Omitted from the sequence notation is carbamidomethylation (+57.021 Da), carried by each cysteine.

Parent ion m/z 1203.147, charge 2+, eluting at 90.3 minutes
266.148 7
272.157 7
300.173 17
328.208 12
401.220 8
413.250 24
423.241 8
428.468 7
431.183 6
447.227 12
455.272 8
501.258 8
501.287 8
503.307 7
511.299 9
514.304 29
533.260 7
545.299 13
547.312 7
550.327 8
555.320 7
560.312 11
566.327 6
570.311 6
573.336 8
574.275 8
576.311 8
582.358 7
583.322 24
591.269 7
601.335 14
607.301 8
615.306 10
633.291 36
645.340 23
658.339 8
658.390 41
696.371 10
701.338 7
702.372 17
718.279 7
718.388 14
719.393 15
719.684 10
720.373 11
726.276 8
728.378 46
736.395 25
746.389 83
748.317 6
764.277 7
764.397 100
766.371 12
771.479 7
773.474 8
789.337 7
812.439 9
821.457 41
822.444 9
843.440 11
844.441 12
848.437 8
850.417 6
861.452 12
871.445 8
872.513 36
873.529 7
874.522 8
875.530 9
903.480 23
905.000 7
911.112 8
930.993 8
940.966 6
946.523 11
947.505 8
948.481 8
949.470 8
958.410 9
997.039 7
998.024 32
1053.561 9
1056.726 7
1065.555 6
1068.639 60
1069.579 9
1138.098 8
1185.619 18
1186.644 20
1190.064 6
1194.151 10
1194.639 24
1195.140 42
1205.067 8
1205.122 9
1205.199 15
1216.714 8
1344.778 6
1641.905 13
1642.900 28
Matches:
#1 LWLTSYPSNQFPVTILQNGVK (99%)
Modified residues: none
Molecular formula: C113H173N27O31
Calculated mass: 2404.2791 Da
Intensity explained: 44%
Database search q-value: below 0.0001
Order taken from the database: L1-W2, N9-F11, P12-V13, Q17-K21
Identified fragments:
300.173  b2
401.220  WLT internal
413.250  b3
514.304  b4
545.299  y5
583.322  b5-H2O
601.335  b5
658.390  y6
746.389  b6-H2O
764.397  b6
771.479  y7
812.439  y15-H2O++
821.457  y15++
843.440  b7-H2O
861.452  b7
872.513  y8
948.481  b8
997.039  y18++
1053.561  y19++
1068.639  y10
1138.098  y20-NH3++
1194.151  p-H2O++
1194.639  p-NH3++
1195.140  p-NH3++ 13C
1641.905  y15

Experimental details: Origin (species): Adineta vaga. Sample details: material: whole animal soluble protein extract. Proteins were cut into peptides with trypsin. MS used: timsTOF Pro.